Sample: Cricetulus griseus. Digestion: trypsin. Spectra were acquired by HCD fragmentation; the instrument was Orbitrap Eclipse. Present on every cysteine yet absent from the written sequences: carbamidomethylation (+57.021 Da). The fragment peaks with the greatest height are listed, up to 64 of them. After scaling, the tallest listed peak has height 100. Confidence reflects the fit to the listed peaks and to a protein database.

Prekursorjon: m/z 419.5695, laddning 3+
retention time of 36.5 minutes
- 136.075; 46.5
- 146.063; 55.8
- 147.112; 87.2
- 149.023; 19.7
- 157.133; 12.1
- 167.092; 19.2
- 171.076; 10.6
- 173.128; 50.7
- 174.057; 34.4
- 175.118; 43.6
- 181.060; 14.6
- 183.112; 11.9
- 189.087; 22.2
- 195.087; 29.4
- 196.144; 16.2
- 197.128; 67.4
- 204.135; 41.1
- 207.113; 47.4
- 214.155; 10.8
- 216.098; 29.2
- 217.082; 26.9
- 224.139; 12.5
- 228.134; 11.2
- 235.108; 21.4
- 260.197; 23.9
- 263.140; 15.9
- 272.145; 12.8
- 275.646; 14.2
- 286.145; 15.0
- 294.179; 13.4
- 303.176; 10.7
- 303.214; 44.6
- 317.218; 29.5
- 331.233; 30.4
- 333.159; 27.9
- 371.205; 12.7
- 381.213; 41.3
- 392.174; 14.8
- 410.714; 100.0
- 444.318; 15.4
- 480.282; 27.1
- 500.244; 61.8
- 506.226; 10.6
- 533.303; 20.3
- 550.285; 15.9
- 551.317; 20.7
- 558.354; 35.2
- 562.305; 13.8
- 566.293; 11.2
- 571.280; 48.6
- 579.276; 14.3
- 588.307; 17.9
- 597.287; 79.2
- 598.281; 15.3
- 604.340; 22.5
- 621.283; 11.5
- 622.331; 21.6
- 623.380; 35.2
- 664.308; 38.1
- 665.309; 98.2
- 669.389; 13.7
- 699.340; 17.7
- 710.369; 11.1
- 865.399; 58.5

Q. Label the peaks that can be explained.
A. y1 147.112, y2 260.197, y3 331.233, y4 444.318, y5 558.354, b3 371.205, b4 500.244, b5 571.280, b5^2 286.145, b6 699.340, y6-17 669.389

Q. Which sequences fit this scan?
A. VRDEAQNLALK - 99%
Likely interfering peptide: M(+15.99)KETAEAYLGK (3+, m/z 419.54): y2 204.135, y3 317.218, y4 480.282, b4 506.226, y5 551.317